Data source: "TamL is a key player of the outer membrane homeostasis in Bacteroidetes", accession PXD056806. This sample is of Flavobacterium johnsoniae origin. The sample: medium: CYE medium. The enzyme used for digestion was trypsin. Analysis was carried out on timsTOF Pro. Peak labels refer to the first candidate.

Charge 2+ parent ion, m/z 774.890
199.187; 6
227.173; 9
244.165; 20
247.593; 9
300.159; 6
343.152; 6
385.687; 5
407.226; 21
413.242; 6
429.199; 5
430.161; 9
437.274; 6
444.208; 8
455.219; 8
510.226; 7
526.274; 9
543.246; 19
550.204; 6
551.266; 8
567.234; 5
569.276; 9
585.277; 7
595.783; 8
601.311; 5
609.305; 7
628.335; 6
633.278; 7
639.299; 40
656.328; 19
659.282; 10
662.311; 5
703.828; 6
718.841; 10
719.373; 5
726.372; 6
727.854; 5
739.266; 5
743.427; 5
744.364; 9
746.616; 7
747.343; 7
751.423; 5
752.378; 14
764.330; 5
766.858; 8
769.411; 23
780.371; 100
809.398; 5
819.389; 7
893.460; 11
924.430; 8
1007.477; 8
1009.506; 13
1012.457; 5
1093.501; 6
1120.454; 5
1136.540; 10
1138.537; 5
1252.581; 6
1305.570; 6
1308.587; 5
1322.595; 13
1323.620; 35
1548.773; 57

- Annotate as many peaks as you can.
  y7 = 780.371; prec = 1548.773; b6-NH3 = 639.299; b7 = 769.411; y3 = 407.226; y2 = 244.165; b6 = 656.328; b7-NH3 = 752.378; y12 = 1322.595; y8 = 893.460; y10 = 1136.540; b2 = 227.173; y5 = 609.305; y12-NH3 = 1305.570; b4 = 413.242; internal LADE = 429.199; b8-NH3 = 809.398

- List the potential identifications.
  ILADENLGNMAYPK
ID confidence: 99%
Could also be: none in contention

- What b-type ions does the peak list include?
  b2, b4, b6 and b7.

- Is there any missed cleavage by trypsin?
  No.